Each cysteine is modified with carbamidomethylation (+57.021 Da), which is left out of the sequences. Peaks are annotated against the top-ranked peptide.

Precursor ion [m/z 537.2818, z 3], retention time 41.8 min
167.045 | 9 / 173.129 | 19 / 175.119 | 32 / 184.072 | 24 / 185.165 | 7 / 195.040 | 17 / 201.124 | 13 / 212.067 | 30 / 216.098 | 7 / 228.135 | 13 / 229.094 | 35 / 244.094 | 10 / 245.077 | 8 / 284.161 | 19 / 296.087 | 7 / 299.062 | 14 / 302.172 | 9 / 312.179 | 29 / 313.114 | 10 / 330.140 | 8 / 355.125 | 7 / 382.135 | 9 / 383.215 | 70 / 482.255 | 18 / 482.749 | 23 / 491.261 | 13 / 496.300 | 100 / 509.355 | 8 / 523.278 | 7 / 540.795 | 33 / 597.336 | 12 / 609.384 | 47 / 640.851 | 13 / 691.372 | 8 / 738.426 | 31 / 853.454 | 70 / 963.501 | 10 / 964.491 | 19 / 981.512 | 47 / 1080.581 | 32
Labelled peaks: 175.119 [y1], 312.179 [y2], 383.215 [y3], 496.300 [y4], 609.384 [y5], 738.426 [y6], 853.454 [y7], 981.512 [y8], 491.261 [y8(2+)], 1080.581 [y9], 540.795 [y9(2+)], 597.336 [y10(2+)], 640.851 [y11(2+)], 691.372 [y12(2+)], 229.094 [b2], 330.140 [b3], 963.501 [y8-H2O], 964.491 [y8-NH3], 482.255 [y8-H2O(2+)], 482.749 [y8-NH3(2+)], 212.067 [b2-NH3], 313.114 [b3-NH3], 173.129 [int SI-CO], 201.124 [int SI], 216.098 [int NT], 228.135 [int VQ], 244.094 [int QD], 245.077 [int DE], 284.161 [int TSI-H2O], 302.172 [int TSI]
Peptide: NNTSIVQDEILAHR, 0.99
Modified residues: none
Chemical formula: C67H112N22O24
Matched intensity: 88%
Source protein: DNA-directed RNA polymerases I and III subunit RPAC1 (POLR1C, O15160)
Protein's organism: Homo sapiens
Observed mass: 1608.824 Da

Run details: This one is from Homo sapiens. Fragmentation type: HCD.